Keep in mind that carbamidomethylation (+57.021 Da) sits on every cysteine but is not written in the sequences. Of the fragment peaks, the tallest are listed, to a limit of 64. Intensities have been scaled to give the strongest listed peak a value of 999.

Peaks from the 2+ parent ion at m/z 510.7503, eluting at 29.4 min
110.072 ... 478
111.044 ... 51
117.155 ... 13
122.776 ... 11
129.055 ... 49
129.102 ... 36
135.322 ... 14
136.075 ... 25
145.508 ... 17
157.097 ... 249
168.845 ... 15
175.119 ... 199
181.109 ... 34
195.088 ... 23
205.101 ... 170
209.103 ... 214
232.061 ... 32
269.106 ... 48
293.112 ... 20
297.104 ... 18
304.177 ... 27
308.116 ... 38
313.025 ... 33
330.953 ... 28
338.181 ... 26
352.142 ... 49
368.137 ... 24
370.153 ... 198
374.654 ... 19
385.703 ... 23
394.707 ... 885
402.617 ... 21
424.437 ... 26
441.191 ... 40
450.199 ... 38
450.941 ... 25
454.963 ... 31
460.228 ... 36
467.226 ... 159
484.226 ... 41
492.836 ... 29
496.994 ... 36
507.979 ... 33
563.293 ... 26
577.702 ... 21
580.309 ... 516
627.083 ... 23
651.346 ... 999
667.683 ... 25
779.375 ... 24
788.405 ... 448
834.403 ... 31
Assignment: TMHAIYER (firm, 99%)
Modifications: none; Formula: C44H69N13O13S; Monoisotopic mass: 1019.4859 Da; Precursor mass error: +0.2 ppm; Matched intensity: 80%; Backbone bonds with an ion: 6 of 7; Protein: Malonyl-CoA-acyl carrier protein transacylase, mitochondrial (MCAT, Q8IVS2); Species: Homo sapiens; Observed mass: 1019.486 Da; Order not shown by the fragments: Y6-E7
Peak identities: {"y1+ +R": 175.119, "y3+ +YE": 467.226, "y4+ +I": 580.309, "y5+ +A": 651.346, "y6+ +H": 788.405, "y6++": 394.707, "y7++ +M": 460.228, "b3+ +TMH": 370.153, "b4+ +A": 441.191, "y3-NH3+": 450.199, "y6-H2O++": 385.703, "b3-H2O+": 352.142, "a2+": 205.101, "internal HA-CO": 181.109, "internal HA": 209.103, "internal MH": 269.106, "internal YE": 293.112, "imm H": 110.072, "imm Y": 136.075}

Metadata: The sample was sourced from Homo sapiens. Fragmentation mode: HCD.